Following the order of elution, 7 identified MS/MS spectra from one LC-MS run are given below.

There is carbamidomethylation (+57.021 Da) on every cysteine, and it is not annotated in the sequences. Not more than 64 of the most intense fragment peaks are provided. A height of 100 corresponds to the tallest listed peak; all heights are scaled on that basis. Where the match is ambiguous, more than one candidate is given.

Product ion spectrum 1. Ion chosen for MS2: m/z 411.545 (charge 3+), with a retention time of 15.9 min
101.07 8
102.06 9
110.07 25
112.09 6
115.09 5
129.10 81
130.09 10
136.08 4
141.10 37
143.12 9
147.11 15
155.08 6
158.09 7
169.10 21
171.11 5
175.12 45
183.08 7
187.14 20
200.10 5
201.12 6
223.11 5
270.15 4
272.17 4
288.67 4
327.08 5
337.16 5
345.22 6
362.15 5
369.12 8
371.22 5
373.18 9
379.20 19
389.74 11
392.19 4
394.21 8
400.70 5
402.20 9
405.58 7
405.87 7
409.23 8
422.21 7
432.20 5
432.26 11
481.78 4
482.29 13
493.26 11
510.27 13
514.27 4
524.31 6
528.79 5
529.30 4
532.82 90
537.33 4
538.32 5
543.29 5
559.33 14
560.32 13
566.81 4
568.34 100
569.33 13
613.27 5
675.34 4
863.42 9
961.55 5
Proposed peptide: AQAVTSDQEKR
Confidence in the match: strong, 90%
Bond coverage: 6 of 10
Peaks accounted for: 175.12 is y1 +R | 432.26 is y3 +EK | 560.32 is y4 +Q | 675.34 is y5 +D | 863.42 is y7 +TS | 200.10 is b2 +AQ | 158.09 is y1-NH3 | 543.29 is y4-NH3 | 373.18 is y6-NH3++ | 183.08 is b2-NH3 | 405.87 is prec-NH3+++ | 101.07 is imm(Q) | 102.06 is imm(E) | 112.09 is imm(R-NH3)

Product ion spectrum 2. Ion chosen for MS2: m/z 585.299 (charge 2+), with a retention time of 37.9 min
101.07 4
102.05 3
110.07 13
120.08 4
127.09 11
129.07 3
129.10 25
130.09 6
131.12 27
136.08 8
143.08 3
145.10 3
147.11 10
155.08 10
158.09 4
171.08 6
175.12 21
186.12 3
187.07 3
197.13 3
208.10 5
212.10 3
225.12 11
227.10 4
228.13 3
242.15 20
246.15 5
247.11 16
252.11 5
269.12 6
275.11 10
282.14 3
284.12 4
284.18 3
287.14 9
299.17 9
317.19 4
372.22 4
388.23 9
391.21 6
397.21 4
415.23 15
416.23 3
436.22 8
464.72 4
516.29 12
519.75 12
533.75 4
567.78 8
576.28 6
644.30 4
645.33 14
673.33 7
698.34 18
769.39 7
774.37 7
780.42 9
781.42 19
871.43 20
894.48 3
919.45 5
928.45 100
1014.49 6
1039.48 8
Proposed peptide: LQGPEEQAAAR
Confidence in the match: very strong, 99%
Bond coverage: 9 of 10
Peaks accounted for: 175.12 is y1 +R | 246.15 is y2 +A | 317.19 is y3 +A | 388.23 is y4 +A | 516.29 is y5 +Q | 645.33 is y6 +E | 774.37 is y7 +E | 871.43 is y8 +P | 436.22 is y8++ | 928.45 is y9 +G | 464.72 is y9++ | 242.15 is b2 +LQ | 299.17 is b3 +G | 158.09 is y1-NH3 | 1039.48 is y10-NH3 | 519.75 is y10-H2O++ | 225.12 is b2-NH3 | 282.14 is b3-NH3 | 127.09 is int. GP-CO | 143.08 is int. AA | 155.08 is int. GP | 227.10 is int. PE | 284.12 is int. GPE | 101.07 is imm(Q) | 102.05 is imm(E)

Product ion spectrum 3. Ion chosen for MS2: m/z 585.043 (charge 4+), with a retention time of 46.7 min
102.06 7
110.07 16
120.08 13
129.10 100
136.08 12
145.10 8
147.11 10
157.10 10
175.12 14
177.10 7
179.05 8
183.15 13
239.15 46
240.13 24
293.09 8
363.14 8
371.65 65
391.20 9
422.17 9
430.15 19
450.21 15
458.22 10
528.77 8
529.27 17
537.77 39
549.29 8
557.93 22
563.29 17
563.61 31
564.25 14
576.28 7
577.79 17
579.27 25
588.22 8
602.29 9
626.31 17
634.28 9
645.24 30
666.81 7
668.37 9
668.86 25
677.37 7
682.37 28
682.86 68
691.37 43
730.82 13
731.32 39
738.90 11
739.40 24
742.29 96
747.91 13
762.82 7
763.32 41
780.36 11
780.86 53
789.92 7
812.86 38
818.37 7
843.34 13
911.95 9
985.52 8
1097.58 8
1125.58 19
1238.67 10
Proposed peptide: QKPSHRPGEGPPLITPGSAHNC
Confidence in the match: strong, 90%
Bond coverage: 10 of 21
Peaks accounted for: 179.05 is y1 +C | 293.09 is y2 +N | 430.15 is y3 +H | 588.22 is y5 +SA | 645.24 is y6 +G | 742.29 is y7 +P | 371.65 is y7++ | 843.34 is y8 +T | 422.17 is y8++ | 537.77 is b10++ | 391.20 is b11+++ +P | 691.37 is b13++ +PL | 747.91 is b14++ +I | 682.37 is b20+++ | 363.14 is y7-NH3++ | 239.15 is b2-H2O | 240.13 is b2-NH3 | 120.08 is b2-H2O++ | 528.77 is b10-H2O++ | 529.27 is b10-NH3++ | 577.79 is b11-NH3++ | 626.31 is b12-NH3++ | 682.86 is b13-NH3++ | 738.90 is b14-H2O++ | 739.40 is b14-NH3++ | 789.92 is b15-NH3++ | 450.21 is int. PGSAH | 564.25 is int. PGSAHN | 102.06 is imm(E) | 110.07 is imm(H)

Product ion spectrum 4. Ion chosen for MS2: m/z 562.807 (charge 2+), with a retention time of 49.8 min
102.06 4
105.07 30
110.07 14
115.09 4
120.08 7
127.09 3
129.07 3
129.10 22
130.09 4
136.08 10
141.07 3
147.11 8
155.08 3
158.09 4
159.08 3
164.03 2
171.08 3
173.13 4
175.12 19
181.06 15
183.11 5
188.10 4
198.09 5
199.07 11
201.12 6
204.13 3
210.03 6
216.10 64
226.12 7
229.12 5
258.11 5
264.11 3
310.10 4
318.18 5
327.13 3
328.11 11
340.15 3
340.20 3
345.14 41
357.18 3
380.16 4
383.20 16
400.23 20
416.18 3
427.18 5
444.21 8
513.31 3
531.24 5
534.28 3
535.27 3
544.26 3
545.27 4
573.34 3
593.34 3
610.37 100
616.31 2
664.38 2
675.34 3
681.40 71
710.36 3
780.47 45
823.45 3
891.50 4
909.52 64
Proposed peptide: SQEVAPLPQR
Confidence in the match: very strong, 99%
Bond coverage: 7 of 9
Peaks accounted for: 175.12 is y1 +R | 400.23 is y3 +PQ | 513.31 is y4 +L | 610.37 is y5 +P | 681.40 is y6 +A | 780.47 is y7 +V | 909.52 is y8 +E | 216.10 is b2 +SQ | 345.14 is b3 +E | 444.21 is b4 +V | 158.09 is y1-NH3 | 383.20 is y3-NH3 | 593.34 is y5-NH3 | 664.38 is y6-NH3 | 891.50 is y8-H2O | 198.09 is b2-H2O | 199.07 is b2-NH3 | 327.13 is b3-H2O | 328.11 is b3-NH3 | 427.18 is b4-NH3 | 188.10 is a2 | 201.12 is int. EV-CO | 226.12 is int. PQ | 229.12 is int. EV | 258.11 is int. QE | 357.18 is int. QEV | 102.06 is imm(E)

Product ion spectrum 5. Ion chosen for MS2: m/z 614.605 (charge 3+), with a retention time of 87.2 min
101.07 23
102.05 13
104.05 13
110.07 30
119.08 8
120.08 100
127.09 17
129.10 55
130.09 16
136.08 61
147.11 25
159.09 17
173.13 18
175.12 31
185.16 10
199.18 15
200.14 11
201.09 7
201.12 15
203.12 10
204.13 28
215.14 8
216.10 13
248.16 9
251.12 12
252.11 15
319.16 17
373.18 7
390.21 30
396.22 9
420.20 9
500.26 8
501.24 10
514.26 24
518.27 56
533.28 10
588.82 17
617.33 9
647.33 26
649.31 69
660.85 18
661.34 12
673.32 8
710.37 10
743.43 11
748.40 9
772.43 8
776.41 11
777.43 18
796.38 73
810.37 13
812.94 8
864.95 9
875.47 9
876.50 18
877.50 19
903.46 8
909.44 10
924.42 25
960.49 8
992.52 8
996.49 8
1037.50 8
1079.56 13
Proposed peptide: GGSDEAAEESLFMQSQR
Confidence in the match: strong, 90%
Bond coverage: 6 of 16
Peaks accounted for: 175.12 is y1 +R | 390.21 is y3 +SQ | 518.27 is y4 +Q | 649.31 is y5 +M | 796.38 is y6 +F | 996.49 is y8 +SL | 373.18 is y3-NH3 | 500.26 is y4-H2O | 501.24 is y4-NH3 | 101.07 is imm(Q) | 102.05 is imm(E) | 104.05 is imm(M) | 120.08 is imm(F)

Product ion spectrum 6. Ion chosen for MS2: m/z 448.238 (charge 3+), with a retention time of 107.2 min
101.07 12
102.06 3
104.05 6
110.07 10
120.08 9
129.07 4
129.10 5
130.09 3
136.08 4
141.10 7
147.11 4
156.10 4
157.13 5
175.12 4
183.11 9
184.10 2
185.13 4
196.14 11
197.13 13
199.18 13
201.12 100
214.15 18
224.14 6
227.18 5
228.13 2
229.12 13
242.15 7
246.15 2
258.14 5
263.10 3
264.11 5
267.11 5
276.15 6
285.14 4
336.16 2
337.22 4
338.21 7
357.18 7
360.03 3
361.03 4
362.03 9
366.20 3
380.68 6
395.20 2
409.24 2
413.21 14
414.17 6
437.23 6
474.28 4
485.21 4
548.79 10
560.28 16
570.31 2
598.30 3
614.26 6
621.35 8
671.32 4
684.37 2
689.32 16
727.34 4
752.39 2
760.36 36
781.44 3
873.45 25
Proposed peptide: DLQILAEFHEK
Confidence in the match: very strong, 99%
Bond coverage: 9 of 10
Peaks accounted for: 147.11 is y1 +K | 276.15 is y2 +E | 413.21 is y3 +H | 560.28 is y4 +F | 689.32 is y5 +E | 760.36 is y6 +A | 380.68 is y6++ | 873.45 is y7 +L | 437.23 is y7++ | 229.12 is b2 +DL | 357.18 is b3 +Q | 129.10 is y1-H2O | 130.09 is y1-NH3 | 258.14 is y2-H2O | 395.20 is y3-H2O | 671.32 is y5-H2O | 336.16 is y5-H2O++ | 548.79 is y9-H2O++ | 201.12 is a2 | 157.13 is int. LA-CO | 185.13 is int. LA | 199.18 is int. IL-CO | 214.15 is int. LQ-CO | 227.18 is int. IL | 242.15 is int. LQ | 267.11 is int. HE | 285.14 is int. FH | 485.21 is int. AEFH | 101.07 is imm(Q) | 102.06 is imm(E) | 110.07 is imm(H) | 120.08 is imm(F)

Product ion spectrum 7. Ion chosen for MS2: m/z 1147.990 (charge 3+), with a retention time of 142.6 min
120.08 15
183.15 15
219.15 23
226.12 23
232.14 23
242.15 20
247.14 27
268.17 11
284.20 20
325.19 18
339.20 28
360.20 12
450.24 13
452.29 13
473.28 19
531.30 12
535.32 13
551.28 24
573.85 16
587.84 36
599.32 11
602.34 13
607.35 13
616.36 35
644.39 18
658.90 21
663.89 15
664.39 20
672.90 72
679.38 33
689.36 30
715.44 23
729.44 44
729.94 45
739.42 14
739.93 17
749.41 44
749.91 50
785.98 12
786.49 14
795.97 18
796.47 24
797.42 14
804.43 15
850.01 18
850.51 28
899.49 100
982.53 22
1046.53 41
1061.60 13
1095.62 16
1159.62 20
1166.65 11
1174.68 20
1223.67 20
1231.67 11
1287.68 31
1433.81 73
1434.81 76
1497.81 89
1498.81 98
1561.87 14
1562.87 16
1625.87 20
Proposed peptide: VFPPNLEKPTLAIIGLIQPLGAIM[Oxidation]PISELQGR
Confidence in the match: strong, 90%
Bond coverage: 13 of 31
Peaks accounted for: 232.14 is y2 +GR | 360.20 is y3 +Q | 473.28 is y4 +L | 689.36 is y6 +SE | 899.49 is y8 +PI | 1046.53 is y9 +M[Oxidation] | 1159.62 is y10 +I | 1287.68 is y12 +GA | 1497.81 is y14 +PL | 749.41 is y14++ | 1625.87 is y15 +Q | 247.14 is b2 +VF | 797.42 is b7 | 795.97 is b15++ | 982.53 is y9-CH4SO | 1095.62 is y10-CH4SO | 1166.65 is y11-CH4SO | 1223.67 is y12-CH4SO | 1433.81 is y14-CH4SO | 1561.87 is y15-CH4SO | 804.43 is y15-H2O++ | 219.15 is a2 | 242.15 is int. LGA | 268.17 is int. PLG | 284.20 is int. IIG | 325.19 is int. PNL | 339.20 is int. IQP | 452.29 is int. LIQP | 551.28 is int. PPNLE | 599.32 is int. PLGAIM[Oxidation] | 679.38 is int. PPNLEK | 120.08 is imm(F) | 749.91 is y14++ isotope | 796.47 is b15++ isotope | 1434.81 is y14-CH4SO isotope | 1498.81 is y14 isotope | 1562.87 is y15-CH4SO isotope

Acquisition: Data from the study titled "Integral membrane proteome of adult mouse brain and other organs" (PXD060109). Sample from Mus musculus. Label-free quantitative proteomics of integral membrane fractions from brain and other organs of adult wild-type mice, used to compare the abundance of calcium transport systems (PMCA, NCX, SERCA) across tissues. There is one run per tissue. Conditions of this sample: genotype: wild type; material: bladder; extract: integral membrane fraction (carbonate-extracted); time: adult. Proteolysis was carried out with trypsin.